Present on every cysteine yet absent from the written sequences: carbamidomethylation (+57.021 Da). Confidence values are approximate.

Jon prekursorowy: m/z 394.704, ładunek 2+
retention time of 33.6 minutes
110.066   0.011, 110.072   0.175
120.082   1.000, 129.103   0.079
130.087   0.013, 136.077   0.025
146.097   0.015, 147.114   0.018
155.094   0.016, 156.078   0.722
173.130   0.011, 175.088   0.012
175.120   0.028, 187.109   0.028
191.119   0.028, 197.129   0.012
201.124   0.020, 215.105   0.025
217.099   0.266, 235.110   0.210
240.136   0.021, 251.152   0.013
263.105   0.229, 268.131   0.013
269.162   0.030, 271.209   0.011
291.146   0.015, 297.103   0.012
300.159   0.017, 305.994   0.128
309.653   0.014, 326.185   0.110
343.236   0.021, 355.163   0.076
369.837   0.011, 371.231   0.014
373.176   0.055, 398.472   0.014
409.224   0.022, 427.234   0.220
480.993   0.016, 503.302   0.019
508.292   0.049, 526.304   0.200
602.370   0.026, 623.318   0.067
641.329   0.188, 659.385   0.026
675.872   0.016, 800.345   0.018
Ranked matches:
* FDVTGIH - very strong, 99%
Molecular formula: C36H53N9O11 | Backbone bonds with an ion: 6 of 6 | Source protein: Tectonin beta-propeller repeat-containing protein 2 (TECPR2, O15040) | Protein's organism: Homo sapiens | Observed mass: 787.393 Da | Order taken from the database: none
Peak labels:
110.066   0.011 "n/a", 110.072   0.175 "imm. H"
120.082   1.000 "imm. F", 129.103   0.079 "n/a"
130.087   0.013 "n/a", 136.077   0.025 "n/a"
146.097   0.015 "n/a", 147.114   0.018 "n/a"
155.094   0.016 "n/a", 156.078   0.722 "y(1)"
173.130   0.011 "int. VT-CO", 175.088   0.012 "n/a"
175.120   0.028 "n/a", 187.109   0.028 "int. DV-CO"
191.119   0.028 "n/a", 197.129   0.012 "n/a"
201.124   0.020 "int. VT", 215.105   0.025 "int. DV"
217.099   0.266 "n/a", 235.110   0.210 "a(2)"
240.136   0.021 "n/a", 251.152   0.013 "y(2)-H2O"
263.105   0.229 "b(2)", 268.131   0.013 "n/a"
269.162   0.030 "y(2)", 271.209   0.011 "n/a"
291.146   0.015 "n/a", 297.103   0.012 "n/a"
300.159   0.017 "n/a", 305.994   0.128 "n/a"
309.653   0.014 "n/a", 326.185   0.110 "y(3)"
343.236   0.021 "n/a", 355.163   0.076 "n/a"
369.837   0.011 "n/a", 371.231   0.014 "int. VTGI"
373.176   0.055 "int. DVTG", 398.472   0.014 "n/a"
409.224   0.022 "y(4)-H2O", 427.234   0.220 "y(4)"
480.993   0.016 "n/a", 503.302   0.019 "n/a"
508.292   0.049 "y(5)-H2O", 526.304   0.200 "y(5)"
602.370   0.026 "n/a", 623.318   0.067 "y(6)-H2O"
641.329   0.188 "y(6)", 659.385   0.026 "n/a"
675.872   0.016 "n/a", 800.345   0.018 "n/a"

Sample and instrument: Taxonomy: Homo sapiens. Ions fragmented via HCD.